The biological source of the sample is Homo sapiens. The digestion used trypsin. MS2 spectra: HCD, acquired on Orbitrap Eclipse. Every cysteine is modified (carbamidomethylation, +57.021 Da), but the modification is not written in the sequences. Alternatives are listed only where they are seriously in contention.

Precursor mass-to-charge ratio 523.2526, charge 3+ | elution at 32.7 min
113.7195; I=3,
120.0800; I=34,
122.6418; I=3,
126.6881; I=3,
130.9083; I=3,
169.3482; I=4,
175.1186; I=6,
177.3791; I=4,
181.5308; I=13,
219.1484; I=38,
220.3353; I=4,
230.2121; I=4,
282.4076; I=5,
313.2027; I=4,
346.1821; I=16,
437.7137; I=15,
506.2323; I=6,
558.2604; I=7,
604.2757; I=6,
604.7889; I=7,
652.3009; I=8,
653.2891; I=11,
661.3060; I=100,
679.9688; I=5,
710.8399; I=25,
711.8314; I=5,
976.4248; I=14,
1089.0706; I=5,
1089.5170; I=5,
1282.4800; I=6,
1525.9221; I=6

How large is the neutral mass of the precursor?
M = (m/z − 1.00728) × 3 = 1566.736 Da.

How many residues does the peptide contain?
Its length is 13 residues.

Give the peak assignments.
m/z 175.1186: y1 +R
m/z 346.1821: y3 +GN
m/z 558.2604: y5 +PD
m/z 661.3060: y11 2+
m/z 710.8399: y12 2+ +V
m/z 652.3009: y11-H2O 2+
m/z 1089.5170: b9-H2O
m/z 219.1484: a2
m/z 120.0800: imm F

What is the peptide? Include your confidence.
FVNCVRFSPDGNR
Match probability: 99%